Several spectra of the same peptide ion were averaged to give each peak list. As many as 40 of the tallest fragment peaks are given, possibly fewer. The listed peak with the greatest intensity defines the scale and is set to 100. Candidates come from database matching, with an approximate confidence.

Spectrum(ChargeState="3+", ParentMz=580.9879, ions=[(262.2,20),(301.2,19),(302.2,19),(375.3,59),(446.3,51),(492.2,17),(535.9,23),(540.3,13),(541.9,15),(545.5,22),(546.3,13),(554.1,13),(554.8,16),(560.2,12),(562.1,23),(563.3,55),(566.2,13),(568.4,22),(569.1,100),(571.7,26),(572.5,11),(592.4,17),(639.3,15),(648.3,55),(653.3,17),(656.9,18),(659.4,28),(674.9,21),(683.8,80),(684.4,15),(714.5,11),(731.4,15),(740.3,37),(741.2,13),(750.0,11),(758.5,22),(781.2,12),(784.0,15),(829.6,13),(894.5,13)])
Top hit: ELADELGAIAVNVALSR
Probability: 0.99
Molecular formula: C75H129N21O26
Share of listed intensity explained: 58%
Taxon: Schizosaccharomyces pombe
Stretches of unproven order: E1-L2, G7-I9
Ion assignments:
- y2, 262.2
- y3, 375.3
- y4, 446.3
- b10++, 492.2
- y11++, 535.9
- b5-H2O, 540.3
- b11++, 541.9
- y5, 545.5
- y12++, 592.4
- b13++, 648.3
- y13++, 656.9
- y6, 659.4
- b14-H2O++, 674.9
- b14++, 683.8
- y14++, 714.5
- b15-H2O++, 731.4
- b15++, 740.3
- y15++, 750.0
- y7, 758.5
- b16++, 784.0
- y8, 829.6
- b9-H2O, 894.5

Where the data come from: organism=Schizosaccharomyces pombe. The peptide ions were fragmented by CID. Fragment masses are of low resolution, good to about 0.5 m/z.